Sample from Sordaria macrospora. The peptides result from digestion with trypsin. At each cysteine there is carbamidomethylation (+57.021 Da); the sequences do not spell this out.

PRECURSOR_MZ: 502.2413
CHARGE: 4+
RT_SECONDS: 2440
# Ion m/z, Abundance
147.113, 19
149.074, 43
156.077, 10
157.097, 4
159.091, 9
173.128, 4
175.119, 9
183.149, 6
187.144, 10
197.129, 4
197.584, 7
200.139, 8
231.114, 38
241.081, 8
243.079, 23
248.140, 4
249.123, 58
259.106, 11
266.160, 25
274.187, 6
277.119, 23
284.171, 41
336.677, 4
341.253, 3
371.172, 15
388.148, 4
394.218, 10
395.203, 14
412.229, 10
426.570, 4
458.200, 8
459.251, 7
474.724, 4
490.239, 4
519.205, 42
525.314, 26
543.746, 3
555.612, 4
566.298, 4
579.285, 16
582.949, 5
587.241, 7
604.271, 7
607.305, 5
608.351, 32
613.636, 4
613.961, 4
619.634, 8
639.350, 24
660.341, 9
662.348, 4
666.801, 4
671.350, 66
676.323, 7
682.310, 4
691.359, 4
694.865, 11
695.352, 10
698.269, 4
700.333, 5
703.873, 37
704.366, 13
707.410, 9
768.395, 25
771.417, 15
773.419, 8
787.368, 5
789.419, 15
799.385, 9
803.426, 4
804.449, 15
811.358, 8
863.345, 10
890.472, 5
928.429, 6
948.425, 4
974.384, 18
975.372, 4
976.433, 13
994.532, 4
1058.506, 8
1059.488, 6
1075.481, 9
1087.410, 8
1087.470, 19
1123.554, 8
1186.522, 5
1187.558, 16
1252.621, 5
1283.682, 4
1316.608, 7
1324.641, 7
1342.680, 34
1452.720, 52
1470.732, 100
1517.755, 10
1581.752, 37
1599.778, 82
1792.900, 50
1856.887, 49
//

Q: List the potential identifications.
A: MQFEEGERDLVM(+15.99)LQHK (99%)

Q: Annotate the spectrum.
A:
m/z 1470.732: y12
m/z 1599.778: y13
m/z 671.350: y11^2+
m/z 1452.720: y12-18
m/z 1856.887: y15-18
m/z 284.171: y2
m/z 1581.752: y13-18
m/z 608.351: y5-64
m/z 525.314: y4
m/z 266.160: y2-18
m/z 639.350: y11-64^2+
m/z 243.079: b2-17
m/z 147.113: y1
m/z 771.417: y6
m/z 395.203: y3-17
m/z 394.218: y3-18
m/z 412.229: y3
m/z 458.200: internal GERD
m/z 582.949: y14^3+
m/z 662.348: y11-18^2+
m/z 336.677: y5^2+

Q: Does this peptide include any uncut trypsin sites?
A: 1: after R8.

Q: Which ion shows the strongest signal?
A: Peak m/z 1470.732 -> y12: the last 12 residues (EGERDLVMLQHK), charge 1+.

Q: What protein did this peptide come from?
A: Saccharopine dehydrogenase [NADP(+), L-glutamate-forming] (SMACR_02595, A0A8S9A061), residues 341 to 356.